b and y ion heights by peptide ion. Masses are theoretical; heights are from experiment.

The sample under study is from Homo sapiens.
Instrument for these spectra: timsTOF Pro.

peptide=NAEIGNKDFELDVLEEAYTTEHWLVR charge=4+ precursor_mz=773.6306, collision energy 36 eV
387.271 127 y3
573.351 331 y4
638.328 999 y10^2
767.370 210 y12^2
823.912 305 y13^2
844.412 210 b15^2
989.469 490 b9
1118.511 706 b10

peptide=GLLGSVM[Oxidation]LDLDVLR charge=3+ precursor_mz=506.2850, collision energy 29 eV
288.203 406 y2
341.218 485 b4
428.250 361 b5
495.768 336 y8^2
527.319 452 b6
615.382 999 y5
730.409 323 y6
730.413 601 y13^2
990.529 207 y8

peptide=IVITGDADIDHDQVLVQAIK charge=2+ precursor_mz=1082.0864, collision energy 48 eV
427.292 874 b4
459.293 806 y4
484.313 999 b5
558.361 942 y5
785.404 874 b8
898.488 999 b9
898.572 693 y8
1013.599 375 y9
1150.658 704 y10
1265.601 715 b12
1265.685 488 y11
1393.659 307 b13
1493.796 477 y13

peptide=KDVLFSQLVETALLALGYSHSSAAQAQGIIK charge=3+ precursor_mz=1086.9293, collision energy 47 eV
260.197 649 y2
456.282 547 b4
558.361 369 y5
603.350 267 b5
649.347 687 y13^2
757.457 407 y7
814.967 706 b15^2
818.441 305 b7
899.531 471 y9
931.525 496 b8
1000.052 999 y20^2
1030.593 312 b9
1073.595 318 y11
1093.596 420 b20^2
1115.097 656 y22^2
1164.632 426 y23^2
1210.654 420 y12
1328.719 465 y26^2

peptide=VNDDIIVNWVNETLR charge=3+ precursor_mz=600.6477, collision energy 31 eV
288.203 829 y2
389.251 659 y3
444.173 776 b4
518.293 202 y4
557.257 627 b5
632.336 553 y5
670.341 999 b6
731.405 468 y6
769.409 872 b7
883.452 861 b8
917.484 680 y7
1031.527 584 y8

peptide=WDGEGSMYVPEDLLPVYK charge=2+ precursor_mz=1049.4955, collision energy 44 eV
488.178 617 b4
506.297 861 y4
632.231 641 b6
732.465 999 y6
763.272 877 b7
926.335 292 b8
1025.403 853 b9
1073.588 447 y9
1172.656 520 y10
1335.719 658 y11

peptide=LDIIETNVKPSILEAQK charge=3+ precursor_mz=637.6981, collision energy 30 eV
455.286 305 b4
588.335 610 y5
613.859 657 y11^2
664.383 999 y12^2
728.904 915 y13^2
785.446 294 y14^2
788.451 337 y7
841.988 520 y15^2
885.504 326 y8
898.488 142 b8
899.501 704 y16^2
1013.599 494 y9
1456.801 436 y13

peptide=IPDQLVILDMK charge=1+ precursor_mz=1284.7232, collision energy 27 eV
506.264 544 y4
619.348 380 y5
666.382 328 b6
718.417 358 y6
779.466 581 b7
1138.618 999 b10

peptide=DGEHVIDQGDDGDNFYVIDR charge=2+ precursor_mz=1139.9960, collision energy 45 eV
403.230 453 y3
502.298 460 y4
538.226 446 b5
651.310 519 b6
665.362 546 y5
766.337 406 b7
894.395 413 b8
926.473 333 y7
1066.444 500 b10
1098.521 999 y9

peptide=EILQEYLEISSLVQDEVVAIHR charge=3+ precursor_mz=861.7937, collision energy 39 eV
243.134 792 b2
312.178 577 y2
356.218 630 b3
425.262 715 y3
484.277 430 b4
496.299 830 y4
595.367 254 y5
613.319 192 b5
639.862 569 y11^2
694.436 346 y6
726.894 899 y13^2
776.383 599 b6
783.436 999 y14^2
847.957 622 y15^2
889.467 492 b7
904.499 945 y16^2
938.505 561 y8
986.031 577 y17^2
1018.509 323 b8
1050.552 484 y18^2
1066.564 384 y9
1114.582 569 y19^2
1131.593 377 b9
1165.632 300 y10
1171.124 730 y20^2
1278.716 423 y11

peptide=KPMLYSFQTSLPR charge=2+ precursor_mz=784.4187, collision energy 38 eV
472.288 999 y4
720.375 900 b6
848.462 510 y7
867.443 680 b7
935.495 794 y8
1098.558 446 y9
1342.682 496 y11
1439.735 290 y12

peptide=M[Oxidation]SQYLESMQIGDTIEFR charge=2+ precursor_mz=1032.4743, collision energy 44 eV
322.187 999 y2
363.133 514 b3
451.230 449 y3
526.197 521 b4
639.281 811 b5
665.362 825 y5
768.323 456 b6
780.389 941 y6
837.410 941 y7
855.355 594 b7
950.494 565 y8
986.396 666 b8
1078.553 507 y9
1114.454 290 b9
1209.593 224 y10
1227.538 65 b10
1296.625 463 y11
1538.752 203 y13
1701.815 174 y14